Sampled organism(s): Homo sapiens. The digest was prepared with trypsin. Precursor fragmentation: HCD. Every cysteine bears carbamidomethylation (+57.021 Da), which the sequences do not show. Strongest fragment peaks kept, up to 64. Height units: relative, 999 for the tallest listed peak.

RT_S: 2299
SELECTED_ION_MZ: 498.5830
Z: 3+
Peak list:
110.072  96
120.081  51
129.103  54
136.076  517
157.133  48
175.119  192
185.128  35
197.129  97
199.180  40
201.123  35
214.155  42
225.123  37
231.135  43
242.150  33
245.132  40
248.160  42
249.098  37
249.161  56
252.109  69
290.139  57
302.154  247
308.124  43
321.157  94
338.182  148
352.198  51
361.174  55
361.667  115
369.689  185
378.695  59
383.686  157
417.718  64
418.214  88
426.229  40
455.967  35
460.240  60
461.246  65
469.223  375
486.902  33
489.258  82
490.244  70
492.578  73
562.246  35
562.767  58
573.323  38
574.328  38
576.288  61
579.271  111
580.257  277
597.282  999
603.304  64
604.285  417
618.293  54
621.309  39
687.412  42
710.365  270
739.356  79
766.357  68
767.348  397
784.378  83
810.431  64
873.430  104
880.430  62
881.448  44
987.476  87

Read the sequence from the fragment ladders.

The uncharged mass of the precursor at m/z 498.5830 (3+) is 1492.727 Da.

y fragments, read from the C-terminus, starting with one water and one proton (19.018):
y1 175.119: +156.101 = R
y2 338.182: +163.063 = Y
y3 469.223: +131.041 = M
y4 597.282: +128.059 = Q
y5 710.365: +113.083 = L/I
y6 873.430: +163.065 = Y
y7 987.476: +114.046 = N
Final y -> MH+: 506.26 = unidentified residues

Beginning at a proton (1.007), read the b ions from the N-terminus:
b2 242.150: +241.143 = a mass that would fit L/I + Q
b 621.309: +379.159 = unidentified residues
b 784.378: +163.069 = Y

Given the precursor mass, the b ion at 242.150 and the y ion at 987.476 break bonds that are 265.12 apart: a mass that would fit H + Q

Partial sequence: [241.143 Da][265.12 Da]NYLQMYR. Each L may be isoleucine.

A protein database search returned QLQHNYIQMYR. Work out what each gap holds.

Gap 241.143 -> QL (241.143)
Gap 265.12 -> QH (265.117)
Whole peptide: calculated 1492.725 Da, measured 1492.727.

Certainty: 0.99
What each peak is:
175.119 y1 +R
338.182 y2 +Y
469.223 y3 +M
597.282 y4 +Q
710.365 y5 +I
873.430 y6 +Y
987.476 y7 +N
562.767 y8^2 +H
242.150 b2 +QL
621.309 b5 +QHN
784.378 b6 +Y
321.157 y2-NH3
579.271 y4-H2O
580.257 y4-NH3
225.123 b2-NH3
352.198 b3-H2O
489.258 b4-H2O
490.244 b4-NH3
245.132 b4-H2O^2
603.304 b5-H2O
604.285 b5-NH3
302.154 b5-H2O^2
766.357 b6-H2O
767.348 b6-NH3
383.686 b6-H2O^2
880.430 b7-NH3
214.155 a2
492.578 parent-H2O^3
252.109 internal-HN
110.072 imm(H)
136.076 imm(Y)